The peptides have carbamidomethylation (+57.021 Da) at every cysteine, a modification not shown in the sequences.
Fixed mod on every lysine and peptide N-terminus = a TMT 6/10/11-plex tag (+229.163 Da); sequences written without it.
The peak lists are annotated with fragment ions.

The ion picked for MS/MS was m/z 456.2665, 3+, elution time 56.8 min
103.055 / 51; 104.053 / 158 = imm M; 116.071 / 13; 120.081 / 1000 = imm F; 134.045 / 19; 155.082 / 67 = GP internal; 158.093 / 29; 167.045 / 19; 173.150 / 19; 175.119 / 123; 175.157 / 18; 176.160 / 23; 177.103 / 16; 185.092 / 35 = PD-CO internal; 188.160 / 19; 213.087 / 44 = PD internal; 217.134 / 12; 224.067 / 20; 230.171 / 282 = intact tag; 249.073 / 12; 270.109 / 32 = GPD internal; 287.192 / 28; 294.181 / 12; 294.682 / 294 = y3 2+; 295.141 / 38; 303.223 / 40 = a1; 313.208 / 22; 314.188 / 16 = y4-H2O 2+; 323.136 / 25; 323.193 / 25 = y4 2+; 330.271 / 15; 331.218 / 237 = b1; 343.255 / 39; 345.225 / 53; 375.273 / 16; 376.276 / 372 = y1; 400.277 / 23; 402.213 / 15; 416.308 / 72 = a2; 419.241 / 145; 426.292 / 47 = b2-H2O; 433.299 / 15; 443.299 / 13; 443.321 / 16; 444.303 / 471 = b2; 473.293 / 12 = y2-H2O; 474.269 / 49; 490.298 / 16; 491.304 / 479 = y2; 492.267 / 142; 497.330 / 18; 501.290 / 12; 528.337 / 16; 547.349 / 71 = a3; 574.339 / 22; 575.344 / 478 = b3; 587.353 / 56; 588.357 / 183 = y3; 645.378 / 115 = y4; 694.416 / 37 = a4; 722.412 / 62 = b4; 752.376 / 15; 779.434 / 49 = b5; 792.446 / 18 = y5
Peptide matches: {"TIMFGPDK": 0.99}
Elemental formula: C57[13C]8H105N11[15N]2O16S
Calculated monoisotopic mass: 1365.7732 Da
Measured neutral mass: 1365.778 Da
Termini: one end was not made by the enzyme

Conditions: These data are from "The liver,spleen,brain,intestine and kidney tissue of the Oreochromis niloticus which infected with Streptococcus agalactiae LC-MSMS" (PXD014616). The sample is from Oreochromis niloticus niloticus. Nile tilapia were infected with a virulent Streptococcus agalactiae strain (HN016) or its attenuated passage-derived strain (YM001), alongside uninfected controls, to study how the pathogen causes acute meningitis. Host tissues were analysed by TMT-labelled quantitative proteomics with high-pH peptide fractionation. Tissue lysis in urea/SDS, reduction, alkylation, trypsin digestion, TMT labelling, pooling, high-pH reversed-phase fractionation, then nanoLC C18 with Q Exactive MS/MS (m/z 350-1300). Experimental condition: fraction: 5. The proteins had been digested by trypsin. Setup: Q Exactive, HCD.